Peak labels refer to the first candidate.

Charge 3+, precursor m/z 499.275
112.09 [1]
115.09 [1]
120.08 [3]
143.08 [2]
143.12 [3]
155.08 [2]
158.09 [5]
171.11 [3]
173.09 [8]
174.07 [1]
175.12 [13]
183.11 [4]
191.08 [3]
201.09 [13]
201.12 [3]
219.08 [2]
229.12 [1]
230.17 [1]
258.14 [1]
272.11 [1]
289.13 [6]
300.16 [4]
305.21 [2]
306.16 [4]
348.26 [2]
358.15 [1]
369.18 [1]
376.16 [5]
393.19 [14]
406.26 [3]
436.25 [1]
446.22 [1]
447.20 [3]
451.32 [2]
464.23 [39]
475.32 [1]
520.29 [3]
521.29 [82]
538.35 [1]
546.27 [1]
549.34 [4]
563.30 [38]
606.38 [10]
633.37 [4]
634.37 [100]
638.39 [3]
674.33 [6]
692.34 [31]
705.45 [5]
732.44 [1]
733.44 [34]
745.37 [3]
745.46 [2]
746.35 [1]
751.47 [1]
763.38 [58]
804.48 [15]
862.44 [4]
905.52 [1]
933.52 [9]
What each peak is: 175.12 -> y1; 306.16 -> y2; 393.19 -> y3; 464.23 -> y4; 563.30 -> y5; 692.34 -> y6; 763.38 -> y7; 862.44 -> y8; 406.26 -> b1; 521.29 -> b2; 634.37 -> b3; 733.44 -> b4; 804.48 -> b5; 933.52 -> b6; 158.09 -> y1-NH3; 289.13 -> y2-NH3; 376.16 -> y3-NH3; 446.22 -> y4-H2O; 447.20 -> y4-NH3; 546.27 -> y5-NH3; 674.33 -> y6-H2O; 745.37 -> y7-H2O; 746.35 -> y7-NH3; 606.38 -> a3; 705.45 -> a4; 905.52 -> a6; 143.12 -> VA-CO internal; 171.11 -> VA internal; 173.09 -> AE-CO internal; 191.08 -> SM-CO internal; 201.09 -> AE internal; 201.12 -> DL-CO internal; 219.08 -> SM internal; 229.12 -> DL internal; 258.14 -> VAS internal; 300.16 -> VAE internal; 112.09 -> imm R-NH3; 305.21 -> tag ion
Assignment: [TMTpro]-TDLVAEVASMR [high, 99%]
Modifications: a TMTpro tag on the N-terminus
Bond coverage: 10 of 10
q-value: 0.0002
Residues the ladder does not order: none

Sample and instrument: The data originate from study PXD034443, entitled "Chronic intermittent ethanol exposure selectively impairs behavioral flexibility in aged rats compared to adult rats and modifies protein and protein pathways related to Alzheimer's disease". The biological material was derived from Rattus norvegicus. Experimental condition: material: hippocampus; time: aged (70 weeks old at start); tmt mix: ethanol gavage and water gavage rats; fraction: 24. Digestion protease: trypsin. Instrument | Q Exactive HF.